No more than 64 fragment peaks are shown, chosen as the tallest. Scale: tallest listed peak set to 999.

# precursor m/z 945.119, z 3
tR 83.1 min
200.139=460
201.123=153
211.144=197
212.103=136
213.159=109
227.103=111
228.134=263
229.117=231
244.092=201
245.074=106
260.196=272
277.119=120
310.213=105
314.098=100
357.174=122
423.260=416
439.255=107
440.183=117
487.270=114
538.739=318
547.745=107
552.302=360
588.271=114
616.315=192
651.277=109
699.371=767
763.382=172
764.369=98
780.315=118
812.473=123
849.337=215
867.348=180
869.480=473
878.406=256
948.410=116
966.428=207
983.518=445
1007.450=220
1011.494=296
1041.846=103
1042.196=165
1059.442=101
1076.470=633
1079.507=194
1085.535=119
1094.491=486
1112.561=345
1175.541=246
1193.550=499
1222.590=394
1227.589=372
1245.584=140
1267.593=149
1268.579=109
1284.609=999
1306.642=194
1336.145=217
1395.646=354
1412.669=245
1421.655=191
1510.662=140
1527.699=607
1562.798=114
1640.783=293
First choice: NIKMEFDESVLDQGDENGIFEYIK (fairly confident, 90%)
Explained intensity: 75%
Bonds covered: 19 of 23
Precursor neutral mass: 2832.335 Da
Assignments: a2 (200.139), int. LD-CO (201.123), int. VL (213.159), b2 (228.134), int. LD (229.117), int. DQ (244.092), int. DE (245.074), y2 (260.196), int. EF (277.119), int. LDQ (357.174), y3 (423.260), int. FEY (440.183), b4 (487.270), b9-H2O++ (538.739), b9++ (547.745), y4 (552.302), b10-H2O++ (588.271), b5 (616.315), y5 (699.371), b6 (763.382), y7 (869.480), b7 (878.406), y8 (983.518), b8 (1007.450), b9-H2O (1076.470), b9 (1094.491), y9 (1112.561), b10-H2O (1175.541), b10 (1193.550), y10 (1227.589), y11-NH3 (1267.593), y11 (1284.609), b11 (1306.642), y12-NH3 (1395.646), y12 (1412.669), b12 (1421.655), y13-NH3 (1510.662), y13 (1527.699), y14 (1640.783)

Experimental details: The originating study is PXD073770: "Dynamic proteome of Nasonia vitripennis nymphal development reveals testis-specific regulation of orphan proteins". Species of origin: Nasonia vitripennis. The protease here was trypsin. The spectra were recorded on Q Exactive HF.